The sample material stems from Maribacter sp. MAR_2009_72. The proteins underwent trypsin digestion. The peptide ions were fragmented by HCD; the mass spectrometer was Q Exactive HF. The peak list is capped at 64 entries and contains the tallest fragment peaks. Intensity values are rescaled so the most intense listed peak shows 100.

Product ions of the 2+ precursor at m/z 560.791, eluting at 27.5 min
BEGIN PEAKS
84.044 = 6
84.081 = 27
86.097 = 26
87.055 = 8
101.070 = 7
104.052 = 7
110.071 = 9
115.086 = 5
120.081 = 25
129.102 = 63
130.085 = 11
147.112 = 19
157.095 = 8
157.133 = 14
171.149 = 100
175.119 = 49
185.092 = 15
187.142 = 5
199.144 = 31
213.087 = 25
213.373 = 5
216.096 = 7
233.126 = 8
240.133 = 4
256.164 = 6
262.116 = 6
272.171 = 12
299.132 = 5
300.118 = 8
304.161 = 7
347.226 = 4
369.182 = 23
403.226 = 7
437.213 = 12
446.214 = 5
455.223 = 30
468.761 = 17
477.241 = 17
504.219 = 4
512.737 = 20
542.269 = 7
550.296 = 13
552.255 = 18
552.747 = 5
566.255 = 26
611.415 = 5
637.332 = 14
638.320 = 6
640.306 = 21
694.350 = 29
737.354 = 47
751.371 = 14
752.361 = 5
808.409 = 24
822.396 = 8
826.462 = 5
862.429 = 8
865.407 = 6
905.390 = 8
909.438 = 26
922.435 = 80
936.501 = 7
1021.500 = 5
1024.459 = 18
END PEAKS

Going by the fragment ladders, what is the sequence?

Neutral mass 1119.567 Da (precursor m/z 560.791, 2+).

y ladder, read from the C-terminal end, beginning with water plus a proton (19.018):
y1 175.119: +156.101 = R
y2 304.161: +129.042 = E
y3 403.226: +99.065 = V
y4 550.296: +147.070 = F
y5 637.332: +87.036 = S
y6 751.371: +114.039 = N
y7 865.407: +114.036 = N
y8 922.435: +57.028 = G
y9 1021.500: +99.065 = V
What is left from the last y ion to MH+: 99.07 = V

b fragments, read from the N-terminus, starting with one proton (1.007):
b2 199.144: +198.137 = perhaps V + V
b3 256.164: +57.020 = G

Assigned peptide VVGNNSFVER, theoretical mass 1119.567 Da.

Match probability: 99%
Marked peaks: 84.044 = immonium E-H2O, 87.055 = immonium N, 120.081 = immonium F, 171.149 = a(2), 175.119 = y(1), 199.144 = b(2), 256.164 = b(3), 304.161 = y(2), 403.226 = y(3), 550.296 = y(4), 637.332 = y(5), 751.371 = y(6), 865.407 = y(7), 922.435 = y(8), 1021.500 = y(9)